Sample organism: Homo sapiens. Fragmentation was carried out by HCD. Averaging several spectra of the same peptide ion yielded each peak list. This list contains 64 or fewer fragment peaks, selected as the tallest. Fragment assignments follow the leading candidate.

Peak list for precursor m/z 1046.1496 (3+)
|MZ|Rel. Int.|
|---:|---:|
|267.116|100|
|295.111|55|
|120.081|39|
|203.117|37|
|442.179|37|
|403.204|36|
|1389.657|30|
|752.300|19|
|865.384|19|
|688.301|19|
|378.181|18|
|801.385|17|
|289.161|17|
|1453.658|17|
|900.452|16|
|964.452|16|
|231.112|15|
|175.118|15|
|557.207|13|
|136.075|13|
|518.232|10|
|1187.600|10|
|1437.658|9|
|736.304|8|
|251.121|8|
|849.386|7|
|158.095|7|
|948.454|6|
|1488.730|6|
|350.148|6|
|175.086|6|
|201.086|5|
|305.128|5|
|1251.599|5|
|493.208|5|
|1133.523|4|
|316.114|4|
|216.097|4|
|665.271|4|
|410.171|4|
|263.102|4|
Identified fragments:
y1: 175.118
y2: 289.161
y3: 403.204
y4: 518.232
y5: 665.271
y6: 752.300
y7: 865.384
y8: 964.452
y1-17: 158.095
y6-64: 688.301
y7-64: 801.385
y8-64: 900.452
internal EGE: 316.114
Likeliest peptide: C[Carbamidomethyl]LC[Carbamidomethyl]EGEITQIQSHISDTSIVLSM[Oxidation]DNNR
Reliability: good
Modifications: carbamidomethylation on C1, carbamidomethylation on C3 and oxidation on M23
Monoisotopic mass: 3135.4271 Da
Intensity explained: 30%
Residues whose order the peaks leave open: C1-I19